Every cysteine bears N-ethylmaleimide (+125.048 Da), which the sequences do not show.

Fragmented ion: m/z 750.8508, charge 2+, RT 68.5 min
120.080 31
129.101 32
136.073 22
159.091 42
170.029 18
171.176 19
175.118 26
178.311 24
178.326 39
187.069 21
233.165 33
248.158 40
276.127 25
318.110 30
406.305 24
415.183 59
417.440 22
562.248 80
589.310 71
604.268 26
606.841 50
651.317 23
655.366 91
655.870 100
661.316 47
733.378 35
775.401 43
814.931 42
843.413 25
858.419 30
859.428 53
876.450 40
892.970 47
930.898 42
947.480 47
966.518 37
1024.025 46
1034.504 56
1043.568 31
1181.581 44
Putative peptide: TAM(+15.99)FSATWPMSVR
Match probability: 0.99
Elemental formula: C66H101N17O19S2; Share of listed intensity explained: 34%; Backbone bonds with an ion: 7 of 12; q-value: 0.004; Precursor neutral mass: 1499.687 Da; Stretches of unproven order: T1-M3, P9-V12
Peaks accounted for:
imm. F	120.08
imm. W	159.09
y1	175.12
int(WPM)	415.18
y5	589.31
y6	775.40
y7-H2O	858.42
y7-NH3	859.43
y7	876.45
y8	947.48
y9	1034.50
y10	1181.58

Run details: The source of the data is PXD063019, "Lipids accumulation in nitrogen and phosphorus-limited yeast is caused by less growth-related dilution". The study covers Yarrowia lipolytica and Rhodotorula toruloides. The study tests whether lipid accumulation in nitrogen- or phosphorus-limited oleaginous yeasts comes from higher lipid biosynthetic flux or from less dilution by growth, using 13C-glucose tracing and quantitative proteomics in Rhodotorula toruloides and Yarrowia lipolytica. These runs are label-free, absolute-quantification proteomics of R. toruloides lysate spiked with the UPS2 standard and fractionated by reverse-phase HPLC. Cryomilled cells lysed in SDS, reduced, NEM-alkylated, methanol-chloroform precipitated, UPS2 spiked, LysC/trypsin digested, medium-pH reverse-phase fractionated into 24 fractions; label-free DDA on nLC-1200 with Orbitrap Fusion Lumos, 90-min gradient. Conditions of this sample: strain: IFO0880; material: cells; method: label-free data-dependent acquisition, Orbitrap Fusion Lumos. Proteolysis: trypsin. The method of fragmentation was HCD.